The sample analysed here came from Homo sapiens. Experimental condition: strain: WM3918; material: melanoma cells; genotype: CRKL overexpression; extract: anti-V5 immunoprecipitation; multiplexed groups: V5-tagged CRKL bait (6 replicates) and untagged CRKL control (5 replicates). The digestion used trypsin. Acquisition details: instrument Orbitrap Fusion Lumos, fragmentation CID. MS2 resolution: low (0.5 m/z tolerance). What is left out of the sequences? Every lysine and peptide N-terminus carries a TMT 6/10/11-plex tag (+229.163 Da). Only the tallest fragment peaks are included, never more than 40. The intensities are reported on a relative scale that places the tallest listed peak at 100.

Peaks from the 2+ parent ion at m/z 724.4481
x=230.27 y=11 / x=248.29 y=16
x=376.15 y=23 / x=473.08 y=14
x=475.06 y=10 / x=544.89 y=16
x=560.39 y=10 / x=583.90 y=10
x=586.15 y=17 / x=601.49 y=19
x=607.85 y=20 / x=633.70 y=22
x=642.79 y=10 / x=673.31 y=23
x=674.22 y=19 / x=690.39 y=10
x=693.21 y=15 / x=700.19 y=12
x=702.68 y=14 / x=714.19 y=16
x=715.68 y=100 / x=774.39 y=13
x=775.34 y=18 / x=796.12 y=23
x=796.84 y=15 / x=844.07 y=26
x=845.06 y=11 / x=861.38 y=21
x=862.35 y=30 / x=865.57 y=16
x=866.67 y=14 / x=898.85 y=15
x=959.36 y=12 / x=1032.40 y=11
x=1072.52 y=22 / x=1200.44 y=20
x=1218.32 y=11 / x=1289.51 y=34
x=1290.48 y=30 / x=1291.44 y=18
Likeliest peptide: SVGLNSTALK [99%]
Molecular formula: C58[13C]8H116N14[15N]2O19
Monoisotopic mass: 1446.8812 Da
Bonds covered: 7 of 9
Protein match: Serine beta-lactamase-like protein LACTB, mitochondrial (LACTB, P83111)
Species: Homo sapiens
Termini: one end was not made by the enzyme
Stretches of unproven order: S1-V2, S6-T7
Fragment ions:
x=230.27 y=11 <?> / x=248.29 y=16 <?>
x=376.15 y=23 <y1> / x=473.08 y=14 <b3>
x=475.06 y=10 <?> / x=544.89 y=16 <?>
x=560.39 y=10 <y3> / x=583.90 y=10 <?>
x=586.15 y=17 <b4> / x=601.49 y=19 <?>
x=607.85 y=20 <?> / x=633.70 y=22 <?>
x=642.79 y=10 <?> / x=673.31 y=23 <?>
x=674.22 y=19 <?> / x=690.39 y=10 <?>
x=693.21 y=15 <?> / x=700.19 y=12 <b5>
x=702.68 y=14 <?> / x=714.19 y=16 <?>
x=715.68 y=100 <precursor-H2O++> / x=774.39 y=13 <?>
x=775.34 y=18 <?> / x=796.12 y=23 <?>
x=796.84 y=15 <?> / x=844.07 y=26 <?>
x=845.06 y=11 <?> / x=861.38 y=21 <?>
x=862.35 y=30 <y6> / x=865.57 y=16 <?>
x=866.67 y=14 <?> / x=898.85 y=15 <?>
x=959.36 y=12 <b8> / x=1032.40 y=11 <y8>
x=1072.52 y=22 <b9> / x=1200.44 y=20 <?>
x=1218.32 y=11 <?> / x=1289.51 y=34 <?>
x=1290.48 y=30 <?> / x=1291.44 y=18 <?>